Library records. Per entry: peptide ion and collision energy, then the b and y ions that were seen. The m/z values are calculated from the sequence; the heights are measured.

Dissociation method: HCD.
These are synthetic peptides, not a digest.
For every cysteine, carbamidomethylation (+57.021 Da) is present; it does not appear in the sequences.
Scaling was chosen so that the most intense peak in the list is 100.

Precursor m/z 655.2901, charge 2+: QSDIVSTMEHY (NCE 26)
- 767.303,"100" y6
- 866.371,"76" y7
- 182.081,"23" y1
- 1094.482,"22" y9
- 319.140,"17" y2
- 680.271,"16" y5
- 331.125,"15" b3
- 564.753,"14" b10^2
- 979.455,"14" y8
- 444.209,"12" b4
- 216.098,"11" b2
- 579.223,"10" y4
- 1181.514,"10" y10
- 448.183,"5" y3
- 1128.499,"5" b10
- 543.277,"4" b5
- 433.689,"2" y7^2

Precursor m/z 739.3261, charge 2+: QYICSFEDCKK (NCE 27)
- 1073.439,"100" y8
- 1186.523,"63" y9
- 913.408,"61" y7
- 292.129,"53" b2
- 537.223,"36" y8^2
- 405.213,"34" b3
- 435.238,"33" y3
- 593.765,"32" y9^2
- 826.376,"29" y6
- 550.265,"22" y4
- 675.297,"19" y10^2
- 679.308,"19" y5
- 147.113,"11" y1
- 457.208,"9" y7^2
- 275.208,"6" y2
- 666.273,"6" b10^2
- 1349.586,"5" y10
- 565.244,"3" b4
- 1331.539,"3" b10
- 1043.414,"2" b8

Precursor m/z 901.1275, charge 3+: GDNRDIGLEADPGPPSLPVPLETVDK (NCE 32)
- 696.393,"100" y13^2
- 1156.523,"91" b11
- 997.556,"73" y9
- 801.435,"66" y7
- 1310.597,"31" b13
- 773.430,"24" y15^2
- 1294.725,"24" y12
- 462.256,"14" y4
- 841.416,"14" b8
- 970.459,"13" b9
- 262.140,"10" y2
- 1041.496,"10" b10
- 1391.778,"8" y13
- 558.227,"7" b5
- 671.311,"7" b6
- 728.332,"7" b7
- 1110.641,"7" y10
- 147.113,"6" y1
- 401.221,"6" y7^2
- 704.329,"6" b14^2
- 1197.672,"6" y11
- 361.208,"5" y3
- 591.298,"5" y5
- 900.504,"4" y8
- 1448.800,"4" y14
- 1545.852,"4" y15
- 655.802,"3" b13^2
- 852.913,"3" b17^2
- 443.200,"2" b4
- 485.733,"2" b9^2
- 499.282,"2" y9^2
- 578.765,"2" b11^2
- 627.291,"2" b12^2
- 724.903,"2" y14^2
- 752.855,"2" b15^2
- 796.371,"2" b16^2
- 830.943,"2" y16^2
- 1253.576,"2" b12
- 421.212,"1" b8^2
- 1704.819,"1" b17

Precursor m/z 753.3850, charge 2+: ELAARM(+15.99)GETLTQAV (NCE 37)
- 975.456,"100" b9
- 118.086,"62" y1
- 874.409,"61" b8
- 1088.541,"59" b10
- 243.134,"52" b2
- 189.123,"45" y2
- 1189.588,"35" b11
- 488.232,"27" b9^2
- 541.309,"25" b5
- 595.298,"18" b11^2
- 314.171,"17" b3
- 317.182,"17" y3
- 745.366,"13" b7
- 688.345,"8" b6
- 418.230,"7" y4
- 818.425,"7" y8
- 1317.647,"7" b12
- 437.708,"6" b8^2
- 694.846,"6" b13^2
- 544.774,"4" b10^2
- 1192.599,"4" y11
- 385.208,"3" b4
- 659.327,"3" b12^2
- 1263.636,"3" y12

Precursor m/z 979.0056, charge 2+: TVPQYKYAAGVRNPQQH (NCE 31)
- 878.948,"100" y15^2
- 1240.618,"17" y11
- 1077.555,"13" y10
- 935.481,"11" y8
- 1368.713,"10" y12
- 1006.518,"9" y9
- 766.392,"8" y13^2
- 156.077,"7" y1
- 779.391,"7" y6
- 509.247,"6" y4
- 201.123,"3" b2
- 684.860,"3" y12^2
- 901.471,"3" b16^2
- 1531.776,"3" y13
- 284.135,"2" y2
- 623.290,"2" y5
- 878.459,"2" y7
- 880.456,"2" b7
- 928.482,"2" y16^2
- 951.493,"2" b8
- 1756.888,"2" y15

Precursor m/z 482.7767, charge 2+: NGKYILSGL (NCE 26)
- 189.123,"100" y2
- 132.102,"63" y1
- 689.398,"63" b6
- 276.155,"61" y3
- 576.314,"49" b5
- 776.430,"37" b7
- 833.452,"34" b8
- 389.239,"21" y4
- 463.230,"14" b4
- 850.503,"13" y8
- 300.167,"7" b3
- 793.482,"6" y7
- 417.229,"4" b8^2
- 172.072,"3" b2
- 388.719,"3" b7^2
- 665.387,"3" y6
- 345.203,"2" b6^2
- 502.324,"2" y5

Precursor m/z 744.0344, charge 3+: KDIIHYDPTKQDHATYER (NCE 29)
- 673.328,"100" y11^2
- 880.903,"62" y14^2
- 885.446,"43" b7
- 812.374,"38" y13^2
- 776.369,"33" y6
- 175.119,"24" y1
- 639.310,"24" y5
- 1019.454,"24" y8
- 357.213,"19" b3
- 470.297,"19" b4
- 607.356,"19" b5
- 730.842,"19" y12^2
- 891.396,"19" y7
- 937.445,"19" y15^2
- 244.129,"14" b2
- 388.688,"14" y6^2
- 568.273,"14" y4
- 574.278,"14" y9^2
- 1051.500,"14" y17^2
- 727.867,"10" b12^2
- 770.420,"10" b6
- 796.397,"10" b13^2
- 1345.650,"10" y11
- 467.225,"5" y3
- 510.231,"5" y8^2
- 670.354,"5" b11^2
- 993.987,"5" y16^2

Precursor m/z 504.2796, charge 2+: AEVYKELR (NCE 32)
- 708.404,"100" y5
- 201.087,"72" b2
- 807.472,"56" y6
- 545.341,"54" y4
- 404.240,"33" y6^2
- 288.203,"28" y2
- 417.246,"22" y3
- 300.155,"18" b3
- 354.706,"17" y5^2
- 468.761,"15" y7^2
- 175.119,"10" y1
- 720.356,"4" b6
- 936.515,"4" y7
- 273.174,"3" y4^2
- 463.219,"1" b4

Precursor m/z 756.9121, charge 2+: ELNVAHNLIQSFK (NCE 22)
- 635.849,"100" y11^2
- 986.542,"62" y8
- 1057.579,"62" y9
- 357.177,"56" b3
- 381.213,"44" y3
- 456.245,"44" b4
- 509.272,"44" y4
- 692.391,"44" y12^2
- 849.483,"38" y7
- 527.282,"31" b5
- 664.341,"31" b6
- 147.113,"19" y1
- 294.181,"19" y2
- 578.827,"19" y10^2
- 622.356,"19" y5
- 1004.552,"19" b9
- 529.293,"12" y9^2
- 610.325,"12" b11^2
- 735.440,"12" y6
- 891.468,"12" b8
- 1132.611,"12" b10
- 1156.647,"12" y10
- 243.134,"6" b2
- 493.775,"6" y8^2
- 778.384,"6" b7
- 1219.643,"6" b11
- 1366.711,"6" b12

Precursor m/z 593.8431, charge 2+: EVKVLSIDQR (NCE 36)
- 303.178,"100" y2
- 731.405,"87" y6
- 830.473,"60" y7
- 618.321,"42" y5
- 958.568,"17" y8
- 456.282,"12" b4
- 175.119,"9" y1
- 479.788,"7" y8^2
- 531.289,"5" y4
- 357.213,"4" b3
- 418.204,"4" y3
- 229.118,"3" b2
- 656.398,"3" b6
- 569.366,"2" b5

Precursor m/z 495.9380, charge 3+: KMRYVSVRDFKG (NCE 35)
- 568.306,"100" b9^2
- 641.840,"80" b10^2
- 679.356,"24" y11^2
- 351.203,"18" y3
- 204.134,"16" y2
- 808.431,"7" y7
- 510.792,"5" b8^2
- 339.691,"4" b5^2
- 613.836,"4" y10^2
- 622.331,"4" y5
- 705.887,"4" b11^2
- 383.207,"2" b6^2
- 416.244,"2" b3
- 721.399,"2" y6

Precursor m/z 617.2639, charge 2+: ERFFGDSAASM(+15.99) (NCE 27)
- 253.085,"100" y2
- 981.442,"93" b9
- 166.053,"65" y1
- 910.405,"44" b8
- 1068.474,"37" b10
- 752.336,"21" b6
- 324.122,"18" y3
- 839.368,"13" b7
- 580.288,"7" b4
- 286.151,"4" b2
- 455.706,"4" b8^2
- 395.159,"3" y4
- 433.219,"3" b3
- 491.225,"3" b9^2
- 420.188,"2" b7^2
- 482.192,"2" y5
- 534.741,"2" b10^2
- 637.309,"2" b5
- 654.240,"1" y7
- 801.308,"1" y8

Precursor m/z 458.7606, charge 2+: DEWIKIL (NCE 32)
- 373.281,"100" y3
- 431.156,"53" b3
- 245.077,"51" b2
- 132.102,"43" y1
- 486.365,"40" y4
- 672.444,"25" y5
- 245.186,"22" y2
- 544.240,"12" b4
- 785.419,"10" b6
- 336.726,"7" y5^2

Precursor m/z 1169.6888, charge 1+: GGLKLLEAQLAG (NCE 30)
- 469.313,"100" b5
- 582.397,"86" b6
- 1023.620,"70" b10
- 910.536,"66" b9
- 782.477,"65" b8
- 711.440,"61" b7
- 1094.657,"47" b11
- 356.229,"33" b4
- 228.134,"10" b3
- 942.562,"6" y9